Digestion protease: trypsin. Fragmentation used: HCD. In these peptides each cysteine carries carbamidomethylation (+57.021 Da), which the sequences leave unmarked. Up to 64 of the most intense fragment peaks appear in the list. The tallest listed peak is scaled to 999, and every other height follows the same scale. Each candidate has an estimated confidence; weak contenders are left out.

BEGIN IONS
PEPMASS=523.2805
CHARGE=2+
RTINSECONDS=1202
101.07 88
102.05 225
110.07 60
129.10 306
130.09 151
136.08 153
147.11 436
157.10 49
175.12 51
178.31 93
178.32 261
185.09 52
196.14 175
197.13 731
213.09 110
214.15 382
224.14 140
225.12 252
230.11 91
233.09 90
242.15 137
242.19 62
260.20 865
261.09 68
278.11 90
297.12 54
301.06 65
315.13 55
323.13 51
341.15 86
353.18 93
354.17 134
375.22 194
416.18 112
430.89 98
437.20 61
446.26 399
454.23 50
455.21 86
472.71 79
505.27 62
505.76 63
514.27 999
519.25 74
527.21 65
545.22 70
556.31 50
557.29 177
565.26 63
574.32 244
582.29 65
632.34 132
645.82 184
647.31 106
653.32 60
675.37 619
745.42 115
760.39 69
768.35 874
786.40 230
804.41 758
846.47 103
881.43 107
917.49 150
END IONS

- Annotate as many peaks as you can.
  147.11 is y1, 260.20 is y2, 375.22 is y3, 446.26 is y4, 574.32 is y5, 675.37 is y6, 804.41 is y7, 917.49 is y8, 242.15 is b2, 129.10 is y1-H2O, 130.09 is y1-NH3, 242.19 is y2-H2O, 556.31 is y5-H2O, 557.29 is y5-NH3, 786.40 is y7-H2O, 224.14 is b2-H2O, 225.12 is b2-NH3, 353.18 is b3-H2O, 354.17 is b3-NH3, 454.23 is b4-H2O, 455.21 is b4-NH3, 582.29 is b5-H2O, 653.32 is b6-H2O, 768.35 is b7-H2O, 881.43 is b8-H2O, 101.07 is a1, 214.15 is a2, 514.27 is prec-H2O^2, 230.11 is TQ internal, 315.13 is QAD internal, 416.18 is TQAD internal, 102.05 is immonium E

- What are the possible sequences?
  QLETQADIK
Estimated confidence: very high, 99%

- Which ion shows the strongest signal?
  The peak at m/z 514.27 is assigned to prec-H2O^2, which represents the whole peptide after loss of water.

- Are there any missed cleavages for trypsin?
  The peptide contains none.

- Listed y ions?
  y1, y2, y3, y4, y5, y6, y7 and y8.

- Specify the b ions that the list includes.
  b2.